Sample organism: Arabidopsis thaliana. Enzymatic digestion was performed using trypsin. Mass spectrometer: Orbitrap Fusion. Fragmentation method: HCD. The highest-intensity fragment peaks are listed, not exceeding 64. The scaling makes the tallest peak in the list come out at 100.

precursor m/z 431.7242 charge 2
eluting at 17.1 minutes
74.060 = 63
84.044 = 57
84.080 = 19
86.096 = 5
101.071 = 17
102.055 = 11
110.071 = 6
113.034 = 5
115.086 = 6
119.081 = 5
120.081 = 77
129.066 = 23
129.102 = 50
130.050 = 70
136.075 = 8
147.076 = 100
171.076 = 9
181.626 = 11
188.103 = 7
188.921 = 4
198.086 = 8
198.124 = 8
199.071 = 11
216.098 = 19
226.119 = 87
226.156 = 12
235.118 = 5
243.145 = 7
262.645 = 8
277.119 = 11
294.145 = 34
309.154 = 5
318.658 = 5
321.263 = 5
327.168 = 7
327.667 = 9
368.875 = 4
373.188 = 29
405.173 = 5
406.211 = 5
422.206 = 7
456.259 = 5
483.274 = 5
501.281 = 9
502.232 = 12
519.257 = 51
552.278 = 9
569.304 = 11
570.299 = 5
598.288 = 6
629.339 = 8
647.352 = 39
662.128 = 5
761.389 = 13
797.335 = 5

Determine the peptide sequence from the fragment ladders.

In neutral form, the 2+ precursor at m/z 431.7242 has a mass of 861.434 Da.

y ladder, starting at 19.018 for water plus a proton, read from the C-terminus:
y1 147.076: +128.058 = Q
y2 294.145: +147.069 = F
y3 422.206: +128.061 = Q
y4 519.257: +97.051 = P
y5 647.352: +128.095 = K
y6 761.389: +114.037 = N
Step from the last y ion to MH+: 101.05 = T

We read the b series from the N-terminus, starting from a proton (1.007):
b2 216.098: +215.091 = a gap consistent with N + T, or Q + S
b 569.304: +353.206 = a gap, left open
Between the last b ion and the whole peptide (MH+ - H2O): 275.13 = a gap consistent with F + Q, or K + M(+15.99)

The match is the peptide TNKPQFQ. Its calculated mass is 861.434 Da.

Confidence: confident, 99%
Peak identities: 147.076 = y1+ | 294.145 = y2+ | 422.206 = y3+ | 519.257 = y4+ | 647.352 = y5+ | 761.389 = y6+ | 216.098 = b2+ | 569.304 = b5+ | 129.066 = y1-H2O+ | 130.050 = y1-NH3+ | 277.119 = y2-NH3+ | 405.173 = y3-NH3+ | 502.232 = y4-NH3+ | 198.086 = b2-H2O+ | 199.071 = b2-NH3+ | 327.168 = b3-NH3+ | 552.278 = b5-NH3+ | 74.060 = a1+ | 188.103 = a2+ | 198.124 = internal-PQ-CO | 226.119 = internal-PQ | 226.156 = internal-KP | 243.145 = internal-NK | 373.188 = internal-PQF | 501.281 = internal-KPQF | 84.044 = imm(Q-NH3) | 84.080 = imm(K-NH3) | 101.071 = imm(Q) | 120.081 = imm(F)